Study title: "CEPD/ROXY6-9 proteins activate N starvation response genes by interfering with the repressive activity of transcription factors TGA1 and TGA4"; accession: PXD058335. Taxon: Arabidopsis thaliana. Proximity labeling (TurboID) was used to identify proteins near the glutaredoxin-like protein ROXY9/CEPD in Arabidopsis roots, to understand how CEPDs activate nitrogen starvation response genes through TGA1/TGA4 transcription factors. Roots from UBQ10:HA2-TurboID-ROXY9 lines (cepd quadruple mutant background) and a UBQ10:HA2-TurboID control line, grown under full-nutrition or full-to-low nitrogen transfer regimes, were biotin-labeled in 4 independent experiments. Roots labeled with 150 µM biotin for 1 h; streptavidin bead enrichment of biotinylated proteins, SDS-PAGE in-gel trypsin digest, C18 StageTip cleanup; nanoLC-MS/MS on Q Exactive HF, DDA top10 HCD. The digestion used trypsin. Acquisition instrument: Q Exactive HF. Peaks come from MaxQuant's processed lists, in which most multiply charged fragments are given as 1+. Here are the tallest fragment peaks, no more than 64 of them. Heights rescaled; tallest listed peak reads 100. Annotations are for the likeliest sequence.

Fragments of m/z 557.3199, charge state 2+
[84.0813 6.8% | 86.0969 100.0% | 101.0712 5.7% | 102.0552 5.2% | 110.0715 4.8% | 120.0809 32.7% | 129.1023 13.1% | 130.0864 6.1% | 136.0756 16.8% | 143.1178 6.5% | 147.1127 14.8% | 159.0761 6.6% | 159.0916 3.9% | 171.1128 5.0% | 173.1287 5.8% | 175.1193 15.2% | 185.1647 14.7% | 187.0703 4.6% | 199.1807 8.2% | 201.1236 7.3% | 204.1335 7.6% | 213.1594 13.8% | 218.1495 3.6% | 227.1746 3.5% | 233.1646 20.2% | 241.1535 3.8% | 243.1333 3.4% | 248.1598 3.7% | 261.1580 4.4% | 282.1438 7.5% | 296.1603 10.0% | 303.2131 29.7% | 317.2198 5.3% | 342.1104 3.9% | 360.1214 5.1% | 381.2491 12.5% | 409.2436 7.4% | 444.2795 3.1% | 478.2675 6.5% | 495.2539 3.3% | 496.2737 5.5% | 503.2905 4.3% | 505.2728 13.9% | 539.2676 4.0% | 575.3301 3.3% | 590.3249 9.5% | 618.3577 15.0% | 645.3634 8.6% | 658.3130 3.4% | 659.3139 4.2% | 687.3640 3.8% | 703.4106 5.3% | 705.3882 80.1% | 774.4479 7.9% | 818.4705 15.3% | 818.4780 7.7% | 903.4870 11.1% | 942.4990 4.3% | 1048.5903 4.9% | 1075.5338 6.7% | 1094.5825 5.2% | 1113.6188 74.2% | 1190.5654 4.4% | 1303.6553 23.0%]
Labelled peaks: 84.0813 = imm(K-NH3), 86.0969 = imm(L/I), 101.0712 = imm(Q), 175.1193 = y1, 296.1603 = b3, 303.2131 = y2, 381.2491 = a4, 409.2436 = b4, 478.2675 = b5-H2O, 496.2737 = b5, 505.2728 = y4, 618.3577 = y5, 705.3882 = y6, 818.4705 = y7, 1113.6188 = precursor
Sequence: [Gln->pyro-Glu]-QALISLSDKR, 0.90
Elemental formula: C48H84N14O16
Precursor error: +5.6 ppm
Share of listed intensity explained: 52%
Bond coverage: 6 of 9
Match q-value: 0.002
Stretches of unproven order: Q1-L3, S7-D8